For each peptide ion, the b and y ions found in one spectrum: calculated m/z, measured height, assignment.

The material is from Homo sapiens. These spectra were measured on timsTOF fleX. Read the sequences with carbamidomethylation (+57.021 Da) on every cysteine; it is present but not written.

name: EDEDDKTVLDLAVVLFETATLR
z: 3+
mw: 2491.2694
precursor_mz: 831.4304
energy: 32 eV
# mass	Height	Ion
1443.685	47	b13
1344.617	24	b12
1160.495	59	b10
1148.667	38	y10
1049.599	51	y9
950.531	36	y8
901.957	55	b16²⁺
837.446	60	y7
828.422	79	b15²⁺
771.880	30	b14²⁺
722.346	49	b13²⁺
690.378	76	y6
672.812	97	b12²⁺
637.293	100	b11²⁺
580.751	80	b10²⁺
574.837	69	y10²⁺
561.336	79	y5
460.288	61	y4
389.251	69	y3

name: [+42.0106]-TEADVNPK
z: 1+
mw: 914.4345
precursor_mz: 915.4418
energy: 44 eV
# mass	Height	Ion
558.241	100	b5
459.172	70	b4
457.277	47	y4
358.208	81	y3
244.166	15	y2

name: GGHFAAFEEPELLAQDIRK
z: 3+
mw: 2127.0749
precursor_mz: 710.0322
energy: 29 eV
# mass	Height	Ion
1182.684	9	y10
956.589	33	y8
946.405	79	b9
938.994	42	y16²⁺
865.460	71	y15²⁺
843.505	70	y7
829.941	72	y14²⁺
817.363	68	b8
794.422	68	y13²⁺
730.421	94	y6
699.838	94	b13²⁺
688.320	64	b7
591.846	62	y10²⁺
586.754	70	b11²⁺
541.252	66	b6
531.325	52	y4
473.706	100	b9²⁺
470.215	67	b5
399.178	78	b4
252.109	70	b3

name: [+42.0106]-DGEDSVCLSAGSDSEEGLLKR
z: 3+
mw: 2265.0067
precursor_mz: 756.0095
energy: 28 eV
# mass	Height	Ion
1261.638	81	y12
1133.580	66	y10
1133.442	99	b11
1046.455	84	b20²⁺
1005.383	66	b9
631.323	79	y12²⁺
567.293	100	y10²⁺

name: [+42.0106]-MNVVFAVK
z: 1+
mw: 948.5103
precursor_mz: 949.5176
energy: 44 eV
# mass	Height	Ion
803.412	38	b7
704.344	60	b6
662.424	50	y6
633.307	77	b5
563.355	80	y5
486.238	71	b4
464.287	83	y4
387.170	81	b3
288.101	100	b2